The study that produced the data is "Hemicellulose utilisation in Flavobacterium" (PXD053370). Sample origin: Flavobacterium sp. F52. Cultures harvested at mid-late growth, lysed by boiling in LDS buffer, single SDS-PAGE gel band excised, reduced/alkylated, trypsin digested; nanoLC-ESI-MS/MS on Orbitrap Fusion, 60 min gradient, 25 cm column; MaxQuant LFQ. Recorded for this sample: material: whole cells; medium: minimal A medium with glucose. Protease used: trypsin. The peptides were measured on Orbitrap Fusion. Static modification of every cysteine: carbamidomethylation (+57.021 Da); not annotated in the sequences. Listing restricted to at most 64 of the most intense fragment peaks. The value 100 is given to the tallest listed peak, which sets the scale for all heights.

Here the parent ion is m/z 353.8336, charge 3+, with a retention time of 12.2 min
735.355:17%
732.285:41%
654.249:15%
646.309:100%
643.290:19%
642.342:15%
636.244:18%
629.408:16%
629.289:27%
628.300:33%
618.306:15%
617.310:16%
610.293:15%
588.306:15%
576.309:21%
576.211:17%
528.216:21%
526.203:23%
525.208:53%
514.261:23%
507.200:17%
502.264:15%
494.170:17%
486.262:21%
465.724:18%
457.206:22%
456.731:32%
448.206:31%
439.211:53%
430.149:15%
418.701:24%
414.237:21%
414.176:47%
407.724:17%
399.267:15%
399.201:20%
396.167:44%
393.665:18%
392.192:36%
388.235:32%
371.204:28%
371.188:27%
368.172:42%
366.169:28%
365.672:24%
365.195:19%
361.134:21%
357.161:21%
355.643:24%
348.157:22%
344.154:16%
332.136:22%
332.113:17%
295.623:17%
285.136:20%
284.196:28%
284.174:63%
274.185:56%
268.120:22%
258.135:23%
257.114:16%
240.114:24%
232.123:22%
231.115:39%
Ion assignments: {"274.185": "y2", "348.157": "precursor-NH3^3+", "371.204": "y3-NH3", "388.235": "y3", "392.192": "y6^2+", "396.167": "b3-H2O", "414.176": "b3", "457.206": "y7-NH3^2+", "465.724": "y7^2+", "525.208": "b4-H2O", "628.300": "y5-H2O", "629.289": "y5-NH3", "646.309": "y5", "654.249": "b5-H2O"}
ID: EFHEENVR
Conf.: 0.98
Other possibilities: -
PTMs: none
Molecular formula: C45H66N14O16
Monoisotopic mass: 1058.4781 Da
Mass error: +0.8 ppm
Matched intensity: 32%
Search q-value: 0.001
Observed mass: 1058.479 Da